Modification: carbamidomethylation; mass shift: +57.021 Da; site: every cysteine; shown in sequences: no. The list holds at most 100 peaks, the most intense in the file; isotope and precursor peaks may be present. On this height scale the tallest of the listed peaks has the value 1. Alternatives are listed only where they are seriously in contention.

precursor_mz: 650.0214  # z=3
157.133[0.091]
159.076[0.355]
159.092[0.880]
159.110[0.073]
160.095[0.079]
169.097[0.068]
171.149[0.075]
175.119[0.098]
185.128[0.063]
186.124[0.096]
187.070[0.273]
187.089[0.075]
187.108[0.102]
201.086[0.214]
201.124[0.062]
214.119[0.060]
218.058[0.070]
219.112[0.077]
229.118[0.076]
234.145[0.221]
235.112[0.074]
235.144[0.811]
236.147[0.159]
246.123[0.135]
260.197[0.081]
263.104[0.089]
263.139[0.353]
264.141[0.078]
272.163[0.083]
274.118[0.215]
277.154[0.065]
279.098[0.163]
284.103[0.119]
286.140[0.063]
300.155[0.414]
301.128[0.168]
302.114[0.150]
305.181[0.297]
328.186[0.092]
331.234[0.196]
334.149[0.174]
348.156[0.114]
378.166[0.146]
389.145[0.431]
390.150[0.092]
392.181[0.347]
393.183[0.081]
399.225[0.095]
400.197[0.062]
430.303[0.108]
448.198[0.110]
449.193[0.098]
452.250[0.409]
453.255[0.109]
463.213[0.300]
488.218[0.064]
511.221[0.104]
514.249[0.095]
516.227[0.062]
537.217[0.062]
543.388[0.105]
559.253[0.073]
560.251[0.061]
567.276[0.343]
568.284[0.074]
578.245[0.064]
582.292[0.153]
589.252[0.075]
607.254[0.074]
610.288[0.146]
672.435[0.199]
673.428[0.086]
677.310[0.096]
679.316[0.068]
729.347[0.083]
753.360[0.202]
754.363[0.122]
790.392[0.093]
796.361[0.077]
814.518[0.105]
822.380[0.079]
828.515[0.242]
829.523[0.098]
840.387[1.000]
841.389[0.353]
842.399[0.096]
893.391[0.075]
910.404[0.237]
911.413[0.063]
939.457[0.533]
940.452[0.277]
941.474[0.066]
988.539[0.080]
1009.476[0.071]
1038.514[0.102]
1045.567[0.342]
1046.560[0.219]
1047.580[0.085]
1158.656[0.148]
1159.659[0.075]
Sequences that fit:
  DAIVDYLLGCGVELVALK	99%
PTMs: only the fixed ones; Calculated mass: 1947.0387 Da; Error: +1.9 ppm; Intensity explained: 19%; Bonds covered: 14 of 17; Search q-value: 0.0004; Species: Cupriavidus metallidurans; Order not fixed by the main ion series: D1-A2, G11-V12, L17-K18
Labelled peaks: 159.076 a(2); 187.070 b(2); 260.197 y(2); 272.163 a(3); 300.155 b(3); 331.234 y(3); 399.225 b(4); 430.303 y(4); 514.249 b(5); 543.388 y(5); 672.435 y(6); 677.310 b(6); 790.392 b(7); 828.515 y(8); 829.523 y(8) isotope; 988.539 y(9); 1045.567 y(10); 1158.656 y(11); 1159.659 y(11) isotope

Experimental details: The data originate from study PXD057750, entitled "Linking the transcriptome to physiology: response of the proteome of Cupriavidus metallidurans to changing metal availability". Sample origin: Cupriavidus metallidurans CH34. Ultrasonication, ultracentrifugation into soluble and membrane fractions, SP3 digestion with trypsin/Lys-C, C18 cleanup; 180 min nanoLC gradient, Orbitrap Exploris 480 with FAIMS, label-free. Experimental condition: medium: Tris-buffered mineral salt medium with sodium gluconate. Cleaved with trypsin. Peptides were fragmented with HCD and the spectra were recorded on Orbitrap Exploris 480.